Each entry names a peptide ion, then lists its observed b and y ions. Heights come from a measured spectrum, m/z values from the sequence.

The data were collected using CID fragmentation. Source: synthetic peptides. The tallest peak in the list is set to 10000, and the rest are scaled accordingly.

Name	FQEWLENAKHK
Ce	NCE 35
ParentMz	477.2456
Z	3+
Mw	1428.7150
#mz,Abundance,assignment
147.113,67,y1
206.637,14,y3²⁺
242.156,403,y4²⁺
276.134,3279,b2
284.172,275,y2
299.177,414,y5²⁺
363.698,203,y6²⁺
405.177,652,b3
412.267,110,y3
420.240,463,y7²⁺
483.304,50,y4
513.280,1653,y8²⁺
573.783,35,b9²⁺
577.801,10000,y9²⁺
591.256,200,b4
597.347,221,y5
641.831,1547,y10²⁺
642.312,1547,b10²⁺
704.340,137,b5
726.389,165,y6
833.383,109,b6
839.473,73,y7
947.426,14,b7
1018.463,72,b8
1025.553,25,y8
1146.558,12,b9

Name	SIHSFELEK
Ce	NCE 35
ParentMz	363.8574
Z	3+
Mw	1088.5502
#mz,Abundance,assignment
147.113,1406,y1
169.595,69,b3²⁺
195.123,1226,y3²⁺
201.123,6689,b2
213.111,185,b4²⁺
276.155,1340,y2
286.645,1307,b5²⁺
333.179,1340,y5²⁺
338.182,716,b3
351.166,3076,b6²⁺
376.695,301,y6²⁺
389.239,10000,y3
407.708,991,b7²⁺
425.214,331,b4
445.224,8130,y7²⁺
472.230,509,b8²⁺
501.766,2413,y8²⁺
518.282,3394,y4
572.283,659,b5
665.350,125,y5
701.325,1287,b6
752.383,176,y6
814.409,291,b7

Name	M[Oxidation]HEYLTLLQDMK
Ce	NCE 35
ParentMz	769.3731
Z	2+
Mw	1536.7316
#mz,Abundance,assignment
278.153,2451,y2
285.102,4192,b2
374.207,115,y6²⁺
393.180,1816,y3
396.173,809,b6²⁺
414.144,4189,b3
481.273,195,y8²⁺
509.257,419,b8²⁺
521.239,2522,y4
562.805,81,y9²⁺
573.287,484,b9²⁺
577.208,3135,b4
627.326,594,y10²⁺
630.800,836,b10²⁺
634.323,5796,y5
690.292,4641,b5
695.855,1744,y11²⁺
696.320,1506,b11²⁺
747.407,5850,y6
791.339,1848,b6
848.455,7915,y7
904.423,2450,b7
961.539,5186,y8
1017.507,3328,b8
1124.602,10000,y9
1145.566,1514,b9
1253.645,9316,y10
1260.593,4336,b10
1390.703,385,y11
1391.633,1241,b11

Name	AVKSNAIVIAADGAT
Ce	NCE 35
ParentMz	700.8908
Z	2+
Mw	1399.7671
#mz,Abundance,assignment
248.124,68,y3
299.208,143,b3
342.706,66,b7²⁺
363.151,392,y4
386.240,1848,b4
392.240,49,b8²⁺
434.188,1026,y5
448.782,284,b9²⁺
484.300,328,b10²⁺
500.283,529,b5
505.225,3960,y6
519.819,296,b11²⁺
571.320,1230,b6
577.332,536,b12²⁺
605.843,2476,b13²⁺
615.838,367,y13²⁺
618.309,5508,y7
641.362,5386,b14²⁺
665.372,89,y14²⁺
684.404,4333,b7
717.378,2269,y8
783.472,5972,b8
830.462,920,y9
896.556,10000,b9
901.499,116,y10
967.594,3416,b10
1015.542,96,y11
1038.631,2114,b11
1102.574,474,y12
1153.658,1160,b12
1210.679,332,b13
1230.669,332,y13
1281.716,93,b14

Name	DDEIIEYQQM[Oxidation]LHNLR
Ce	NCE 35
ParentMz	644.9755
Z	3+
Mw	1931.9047
#mz,Abundance,assignment
231.061,294,b2
270.156,59,y4²⁺
288.203,80,y2
326.698,83,y5²⁺
360.104,1420,b3
400.216,182,y6²⁺
402.246,271,y3
464.245,249,y7²⁺
473.188,1774,b4
528.274,342,y8²⁺
539.305,148,y4
586.272,768,b5
609.806,2024,y9²⁺
652.389,65,y5
674.327,4197,y10²⁺
715.314,304,b6
730.869,10000,y11²⁺
787.411,2428,y12²⁺
799.424,42,y6
823.362,197,b13²⁺
851.933,1691,y13²⁺
878.378,194,b7
909.446,81,y14²⁺
927.483,49,y7
1006.436,34,b8
1055.542,54,y8
1134.495,36,b9
1347.647,7,y10
1394.614,8,b11
1531.673,6,b12

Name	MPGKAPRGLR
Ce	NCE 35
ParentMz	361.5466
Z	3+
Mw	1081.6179
#mz,Abundance,assignment
173.116,36,y3²⁺
175.119,303,y1
207.612,12,b4²⁺
229.101,219,b2
243.131,45,b5²⁺
251.166,42,y4²⁺
286.122,78,b3
288.203,88,y2
291.657,37,b6²⁺
299.693,129,y5²⁺
335.211,306,y6²⁺
369.708,62,b7²⁺
398.218,47,b8²⁺
399.259,197,y7²⁺
414.217,61,b4
427.770,2578,y8²⁺
454.760,159,b9²⁺
476.296,10000,y9²⁺
485.254,74,b5
501.326,36,y4
582.307,9,b6
598.378,13,y5
669.415,8,y6
795.429,11,b8

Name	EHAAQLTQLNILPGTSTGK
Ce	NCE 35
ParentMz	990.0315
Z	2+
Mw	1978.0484
#mz,Abundance,assignment
305.182,72,y3
338.146,179,b3
392.214,237,y4
409.183,60,b4
493.262,86,y5
494.277,41,y10²⁺
537.242,144,b5
550.283,195,y6
610.325,8,b11²⁺
647.336,10000,y7
650.326,777,b6
665.372,99,y13²⁺
715.394,642,b13²⁺
743.904,64,b14²⁺
751.373,266,b7
760.420,3499,y8
837.944,127,b16²⁺
856.981,104,y17²⁺
873.504,415,y9
879.432,630,b8
916.979,141,b18²⁺
925.510,358,y18²⁺
992.516,32,b9
1100.631,1055,y11
1106.559,319,b10
1219.643,2166,b11
1228.690,523,y12
1329.737,1381,y13
1332.727,5981,b12
1429.780,118,b13
1442.821,559,y14
1486.801,49,b14
1570.880,529,y15
1587.849,144,b15
1641.917,214,y16
1674.881,86,b16
1712.954,347,y17
1775.929,15,b17

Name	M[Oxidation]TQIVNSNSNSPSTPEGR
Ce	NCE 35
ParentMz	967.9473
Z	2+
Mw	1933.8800
#mz,Abundance,assignment
361.183,109,y3
377.149,834,b3
458.236,7622,y4
490.233,1615,b4
516.241,94,y10²⁺
559.283,1621,y5
573.263,77,y11²⁺
589.301,1532,b5
616.779,21,y12²⁺
646.315,381,y6
673.800,141,y13²⁺
703.344,825,b6
723.334,144,y14²⁺
743.368,10000,y7
790.376,429,b7
830.400,3342,y8
904.419,1388,b8
944.443,1437,y9
991.451,407,b9
1031.475,2118,y10
1105.494,1203,b10
1145.518,1577,y11
1192.526,3867,b11
1232.550,2479,y12
1289.579,132,b12
1346.593,5894,y13
1376.611,661,b13
1445.661,2883,y14
1477.659,3413,b14
1558.746,1188,y15
1574.712,20,b15
1686.804,348,y16
1703.754,498,b16
1760.776,226,b17